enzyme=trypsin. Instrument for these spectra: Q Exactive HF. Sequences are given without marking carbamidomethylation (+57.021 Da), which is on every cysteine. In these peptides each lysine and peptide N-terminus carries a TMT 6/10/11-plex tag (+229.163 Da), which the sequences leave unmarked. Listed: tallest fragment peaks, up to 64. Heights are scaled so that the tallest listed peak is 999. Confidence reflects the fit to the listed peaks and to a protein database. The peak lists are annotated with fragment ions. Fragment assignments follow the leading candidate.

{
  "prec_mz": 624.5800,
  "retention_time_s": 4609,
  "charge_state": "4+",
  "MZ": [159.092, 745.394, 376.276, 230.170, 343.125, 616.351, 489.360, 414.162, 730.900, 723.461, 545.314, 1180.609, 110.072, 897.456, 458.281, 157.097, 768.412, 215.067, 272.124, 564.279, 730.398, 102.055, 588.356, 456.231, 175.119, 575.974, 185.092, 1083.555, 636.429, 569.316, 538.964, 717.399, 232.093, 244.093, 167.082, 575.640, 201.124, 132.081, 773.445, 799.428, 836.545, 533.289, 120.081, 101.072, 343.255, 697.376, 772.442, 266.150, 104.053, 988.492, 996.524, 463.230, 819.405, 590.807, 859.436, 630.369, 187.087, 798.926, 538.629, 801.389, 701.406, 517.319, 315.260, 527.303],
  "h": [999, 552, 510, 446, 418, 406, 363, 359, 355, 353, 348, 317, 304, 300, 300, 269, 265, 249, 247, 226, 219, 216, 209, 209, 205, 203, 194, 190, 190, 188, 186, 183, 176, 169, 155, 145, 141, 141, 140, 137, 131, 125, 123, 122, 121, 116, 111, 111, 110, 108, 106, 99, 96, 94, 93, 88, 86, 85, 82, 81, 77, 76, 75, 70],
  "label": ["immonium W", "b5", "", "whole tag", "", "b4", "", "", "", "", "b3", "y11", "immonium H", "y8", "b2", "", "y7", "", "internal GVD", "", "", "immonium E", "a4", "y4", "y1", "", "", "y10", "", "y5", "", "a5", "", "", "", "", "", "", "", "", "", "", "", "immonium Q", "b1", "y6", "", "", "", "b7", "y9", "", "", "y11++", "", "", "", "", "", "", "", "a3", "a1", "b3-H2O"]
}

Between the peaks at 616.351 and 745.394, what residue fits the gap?
A gap of 129.043 fits glutamate (E), residue mass 129.043.

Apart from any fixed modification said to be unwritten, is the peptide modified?
The answer is no.

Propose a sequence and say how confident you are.
IDSAEWGVDLPSVEAQLGSHR
Confidence: 0.90